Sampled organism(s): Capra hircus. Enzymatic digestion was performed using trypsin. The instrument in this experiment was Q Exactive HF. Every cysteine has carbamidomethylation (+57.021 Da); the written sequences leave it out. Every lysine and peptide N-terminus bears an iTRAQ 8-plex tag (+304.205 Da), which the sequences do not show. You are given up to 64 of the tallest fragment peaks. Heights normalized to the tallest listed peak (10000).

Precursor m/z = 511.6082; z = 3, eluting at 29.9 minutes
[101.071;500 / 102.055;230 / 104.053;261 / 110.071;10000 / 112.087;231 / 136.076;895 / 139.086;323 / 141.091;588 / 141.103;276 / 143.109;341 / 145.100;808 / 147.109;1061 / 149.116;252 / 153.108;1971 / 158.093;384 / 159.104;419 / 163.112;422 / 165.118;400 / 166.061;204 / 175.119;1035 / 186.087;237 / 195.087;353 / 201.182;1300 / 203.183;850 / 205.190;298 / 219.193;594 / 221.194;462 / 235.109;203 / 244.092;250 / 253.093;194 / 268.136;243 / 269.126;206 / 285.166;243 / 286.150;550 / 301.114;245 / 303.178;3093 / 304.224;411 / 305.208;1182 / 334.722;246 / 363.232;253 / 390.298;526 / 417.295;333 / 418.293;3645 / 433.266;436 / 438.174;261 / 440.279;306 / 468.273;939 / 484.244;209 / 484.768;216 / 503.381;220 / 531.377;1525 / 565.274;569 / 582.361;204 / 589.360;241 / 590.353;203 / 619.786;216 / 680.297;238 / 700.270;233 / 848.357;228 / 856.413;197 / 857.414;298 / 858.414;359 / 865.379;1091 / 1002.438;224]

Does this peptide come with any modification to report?
No reportable modification.

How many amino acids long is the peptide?
10 residues.

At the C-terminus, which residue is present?
Arginine, written R.

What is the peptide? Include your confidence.
1) IIHGQDFDQR, 0.99

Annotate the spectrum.
110.07 (immonium H); 418.29 (b1); 303.18 (y2); 531.38 (b2); 865.38 (y7); 175.12 (y1); 565.27 (y4); 286.15 (y2-NH3); 390.30 (a1); 101.07 (immonium Q); 158.09 (y1-NH3); 195.09 (int(HG)); 438.17 (int(HGQD)); 363.23 (b4^2); 244.09 (int(QD)); 334.72 (b3^2); 301.11 (int(GQD)); 285.17 (y2-H2O); 680.30 (y5); 186.09 (int(GQ)); 112.09 (immonium R-NH3); 848.36 (y7-NH3); 1002.44 (y8); 503.38 (a2); 484.77 (b6^2)

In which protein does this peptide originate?
G protein subunit alpha 13 (GNA13, A0A452EJE8), residues 70 to 79.

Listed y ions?
y1, y2, y4, y5, y7 and y8.

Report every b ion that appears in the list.
b1, b2, b3, b4 and b6.

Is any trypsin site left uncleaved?
There are none.